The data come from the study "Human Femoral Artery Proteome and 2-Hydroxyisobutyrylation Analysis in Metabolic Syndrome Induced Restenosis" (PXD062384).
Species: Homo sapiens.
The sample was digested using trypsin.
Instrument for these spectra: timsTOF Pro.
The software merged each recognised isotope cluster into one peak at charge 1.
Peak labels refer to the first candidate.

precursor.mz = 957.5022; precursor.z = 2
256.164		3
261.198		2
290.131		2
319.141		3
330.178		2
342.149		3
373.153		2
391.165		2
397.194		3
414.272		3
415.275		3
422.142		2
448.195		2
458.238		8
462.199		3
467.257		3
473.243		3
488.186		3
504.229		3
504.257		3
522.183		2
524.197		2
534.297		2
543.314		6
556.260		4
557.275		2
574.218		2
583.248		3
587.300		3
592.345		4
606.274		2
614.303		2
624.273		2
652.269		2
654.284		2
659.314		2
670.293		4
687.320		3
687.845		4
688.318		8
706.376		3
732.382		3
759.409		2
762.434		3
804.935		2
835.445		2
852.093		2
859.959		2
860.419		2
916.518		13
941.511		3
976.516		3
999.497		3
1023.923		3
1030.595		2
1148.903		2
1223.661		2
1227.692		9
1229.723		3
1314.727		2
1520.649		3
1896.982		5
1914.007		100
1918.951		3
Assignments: 414.27 y(4)+; 543.31 y(5)+; 583.25 b(5)-NH3+; 659.31 a(6)+; 670.29 b(6)-NH3+; 687.32 b(6)+; 706.38 y(6)+; 916.52 y(8)+; 1227.69 y(11)+; 1314.73 y(12)+; 1914.01 precursor+
Proposed peptide: IN[+0.9840]AWNSPTLPIYEPGLK, 0.70; alternatively INAWN[+0.9840]SPTLPIYEPGLK, 0.10; alternatively other, 0.20
The peaks do not settle the modification site.
Neutral mass: 1912.990 Da